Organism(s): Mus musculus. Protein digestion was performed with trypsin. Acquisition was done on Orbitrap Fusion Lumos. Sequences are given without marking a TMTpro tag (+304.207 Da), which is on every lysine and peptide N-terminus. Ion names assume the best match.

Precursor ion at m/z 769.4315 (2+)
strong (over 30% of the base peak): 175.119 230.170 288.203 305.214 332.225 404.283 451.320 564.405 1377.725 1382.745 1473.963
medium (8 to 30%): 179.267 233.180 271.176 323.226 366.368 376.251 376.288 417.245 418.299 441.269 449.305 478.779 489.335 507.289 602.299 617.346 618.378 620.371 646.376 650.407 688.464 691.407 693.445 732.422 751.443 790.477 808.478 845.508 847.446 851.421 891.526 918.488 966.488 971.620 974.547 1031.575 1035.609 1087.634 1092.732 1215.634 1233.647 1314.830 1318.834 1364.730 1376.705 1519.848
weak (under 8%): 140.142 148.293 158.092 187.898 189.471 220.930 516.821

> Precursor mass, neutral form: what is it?
The value is 1536.848 Da, the product of (m/z − 1.00728) and 2.

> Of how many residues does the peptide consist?
10 amino acid residues.

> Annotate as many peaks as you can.
175.119 [y1+]; 288.203 [y2+]; 417.245 [y3+]; 847.446 [y7+]; 918.488 [y8+]; 1031.575 [y9+]; 507.289 [b1+]; 620.371 [b2+]; 691.407 [b3+]; 790.477 [b4+]; 891.526 [b5+]; 158.092 [y1-NH3+]; 271.176 [y2-NH3+]; 305.214 [intact tag]

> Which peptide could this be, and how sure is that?
W(+15.99)IAVTTEEIR [high]

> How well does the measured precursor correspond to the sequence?
Since the calculated m/z is 769.4309, the error works out to +0.8 ppm.